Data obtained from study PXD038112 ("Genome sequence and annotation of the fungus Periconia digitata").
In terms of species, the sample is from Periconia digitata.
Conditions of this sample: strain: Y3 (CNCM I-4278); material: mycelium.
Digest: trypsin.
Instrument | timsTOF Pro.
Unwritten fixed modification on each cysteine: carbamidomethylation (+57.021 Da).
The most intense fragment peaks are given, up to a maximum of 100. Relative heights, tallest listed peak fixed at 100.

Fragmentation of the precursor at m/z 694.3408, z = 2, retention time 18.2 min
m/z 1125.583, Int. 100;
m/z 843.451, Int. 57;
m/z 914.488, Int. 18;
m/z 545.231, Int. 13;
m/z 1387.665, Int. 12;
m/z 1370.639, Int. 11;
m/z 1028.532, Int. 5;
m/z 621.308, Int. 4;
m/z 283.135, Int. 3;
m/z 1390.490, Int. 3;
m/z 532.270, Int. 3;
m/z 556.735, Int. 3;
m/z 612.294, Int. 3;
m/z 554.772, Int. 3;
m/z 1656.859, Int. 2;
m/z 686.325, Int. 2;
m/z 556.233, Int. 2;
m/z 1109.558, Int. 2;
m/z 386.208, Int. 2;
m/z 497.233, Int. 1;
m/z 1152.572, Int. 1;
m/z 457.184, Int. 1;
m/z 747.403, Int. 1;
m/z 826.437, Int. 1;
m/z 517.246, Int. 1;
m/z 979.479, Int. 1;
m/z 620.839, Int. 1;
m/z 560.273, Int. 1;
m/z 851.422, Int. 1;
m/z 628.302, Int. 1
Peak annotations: y4 532.270, y7 +PTI 843.451, y8 +A 914.488, y9 +N 1028.532, y10 +P 1125.583, b5 545.231, y11-NH3++ 612.294
Potential peptides:
1) FDPNAPTIEQQK, probability 90%
Mods: none; Monoisotopic mass: 1386.6779 Da; Precursor error: -7.8 ppm; Share of listed intensity explained: 77%; Cleavages seen: 5 of 11; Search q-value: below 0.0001; Protein: CAP-Gly domain-containing protein (PDIGIT_LOCUS4239, A0A9W4UAK5); Species: Periconia digitata; Measured neutral mass: 1386.667 Da